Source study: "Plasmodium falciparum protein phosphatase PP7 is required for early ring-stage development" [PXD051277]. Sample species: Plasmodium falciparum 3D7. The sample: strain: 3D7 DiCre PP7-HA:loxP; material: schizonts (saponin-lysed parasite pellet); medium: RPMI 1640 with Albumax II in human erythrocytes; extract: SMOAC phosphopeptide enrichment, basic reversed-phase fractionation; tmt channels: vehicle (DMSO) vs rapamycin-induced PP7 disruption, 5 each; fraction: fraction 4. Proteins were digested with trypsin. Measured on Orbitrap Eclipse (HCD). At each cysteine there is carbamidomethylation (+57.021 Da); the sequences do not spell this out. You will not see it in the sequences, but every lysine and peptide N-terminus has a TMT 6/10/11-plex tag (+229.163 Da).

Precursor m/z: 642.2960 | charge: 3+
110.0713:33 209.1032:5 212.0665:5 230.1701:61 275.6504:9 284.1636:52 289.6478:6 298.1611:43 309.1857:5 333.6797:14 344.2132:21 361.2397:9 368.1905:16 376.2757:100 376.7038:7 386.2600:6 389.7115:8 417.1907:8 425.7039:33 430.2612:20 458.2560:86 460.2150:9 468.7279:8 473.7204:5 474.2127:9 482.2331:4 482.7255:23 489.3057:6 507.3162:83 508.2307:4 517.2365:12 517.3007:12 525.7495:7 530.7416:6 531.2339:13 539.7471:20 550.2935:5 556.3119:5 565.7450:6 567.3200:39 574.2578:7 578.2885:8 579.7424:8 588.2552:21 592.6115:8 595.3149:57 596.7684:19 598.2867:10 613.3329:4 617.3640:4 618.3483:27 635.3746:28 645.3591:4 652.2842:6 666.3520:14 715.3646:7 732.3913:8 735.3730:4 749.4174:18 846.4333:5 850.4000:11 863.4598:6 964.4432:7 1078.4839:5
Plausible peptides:
  NNHAS[Phospho]DNNNQMK [99%]
Precursor error: -0.1 ppm
Cleavages seen: 9 of 11
Protein match: Uncharacterized protein (PF3D7_1451000, Q8IKW6)
Position in protein: 699-710
Order taken from the database: S5-N7
Labelled peaks: 110.0713 imm H, 209.1032 int. HA, 230.1701 cleaved tag, 289.6478 b3-NH3++, 298.1611 b3++, 333.6797 b4++, 344.2132 b1, 368.1905 b5-H3PO4++, 376.2757 y1, 425.7039 b6-H3PO4++, 430.2612 a2, 458.2560 b2, 482.7255 b7-H3PO4++, 489.3057 y2-H2O, 507.3162 y2, 539.7471 b8-H3PO4++, 567.3200 a3, 578.2885 b3-NH3, 595.3149 b3, 596.7684 b9-H3PO4++, 617.3640 y3-H2O, 618.3483 y3-NH3, 635.3746 y3, 666.3520 b4, 732.3913 y4-NH3, 735.3730 b5-H3PO4, 749.4174 y4, 846.4333 y5-NH3, 850.4000 b6-H3PO4, 863.4598 y5, 964.4432 b7-H3PO4, 1078.4839 b8-H3PO4